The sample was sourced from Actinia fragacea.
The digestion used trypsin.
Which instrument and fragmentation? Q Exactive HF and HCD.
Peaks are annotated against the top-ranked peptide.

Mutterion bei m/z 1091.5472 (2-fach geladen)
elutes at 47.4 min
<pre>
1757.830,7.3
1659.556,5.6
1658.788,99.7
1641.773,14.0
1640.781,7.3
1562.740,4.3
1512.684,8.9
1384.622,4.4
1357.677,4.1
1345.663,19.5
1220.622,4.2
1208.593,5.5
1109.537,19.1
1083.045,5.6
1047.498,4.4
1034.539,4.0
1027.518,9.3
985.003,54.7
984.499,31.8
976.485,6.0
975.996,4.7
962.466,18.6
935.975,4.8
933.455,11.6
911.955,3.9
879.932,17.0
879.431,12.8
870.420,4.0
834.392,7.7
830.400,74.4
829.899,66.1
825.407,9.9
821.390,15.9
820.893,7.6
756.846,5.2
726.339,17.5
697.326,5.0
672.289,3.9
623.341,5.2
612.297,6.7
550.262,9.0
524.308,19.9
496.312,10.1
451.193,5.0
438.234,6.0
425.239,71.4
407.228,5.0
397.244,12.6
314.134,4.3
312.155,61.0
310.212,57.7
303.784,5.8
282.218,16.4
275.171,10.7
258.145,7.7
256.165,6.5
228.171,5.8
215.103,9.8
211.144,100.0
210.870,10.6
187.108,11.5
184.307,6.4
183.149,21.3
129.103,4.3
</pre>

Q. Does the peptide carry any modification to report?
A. No modifications to list.

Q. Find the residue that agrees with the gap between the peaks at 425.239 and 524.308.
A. The spacing of 99.069 matches valine (V), whose residue mass is 99.068.

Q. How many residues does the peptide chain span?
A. 19 residues in total.

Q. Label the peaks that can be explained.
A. [(275.171, "y2 +QK"), (438.234, "y3 +Y"), (612.297, "y5 +SS"), (726.339, "y6 +N"), (825.407, "y7 +V"), (962.466, "y8 +H"), (1109.537, "y9 +F"), (1208.593, "y10 +V"), (1345.663, "y11 +H"), (1658.788, "y14 +PTD"), (829.899, "y14(2+)"), (879.431, "y15(2+) +V"), (935.975, "y16(2+) +L"), (984.499, "y17(2+) +P"), (215.103, "b2 +DV"), (312.155, "b3 +P"), (425.239, "b4 +L"), (524.308, "b5 +V"), (1220.622, "b11"), (1357.677, "b12 +H"), (129.103, "y1-18"), (258.145, "y2-17"), (1641.773, "y14-17"), (821.390, "y14-17(2+)"), (870.420, "y15-18(2+)"), (975.996, "y17-17(2+)"), (407.228, "b4-18"), (187.108, "a2"), (397.244, "a4"), (496.312, "a5"), (1083.045, "prec-17(2+)"), (183.149, "PL-28 internal"), (211.144, "PL internal"), (310.212, "VPL internal"), (314.134, "PTD internal"), (451.193, "PTDH internal"), (550.262, "PTDHV internal"), (623.341, "PLVPTD internal"), (697.326, "PTDHVF internal"), (830.400, "y14(2+) M+1"), (879.932, "y15(2+) M+1"), (985.003, "y17(2+) M+1")]

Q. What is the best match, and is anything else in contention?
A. DVPLVPTDHVFHVNSSYQK, high

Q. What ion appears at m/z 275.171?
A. m/z 275.171 corresponds to y2, i.e. the last 2 residues (QK), charge 1+.

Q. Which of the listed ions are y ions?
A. y2, y3, y5, y6, y7, y8, y9, y10, y11, y14, y15, y16 and y17.

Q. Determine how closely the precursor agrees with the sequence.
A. Taking 1091.5500 as the calculated m/z, the error equals -2.6 ppm.

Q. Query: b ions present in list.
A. b2, b3, b4, b5, b11 and b12.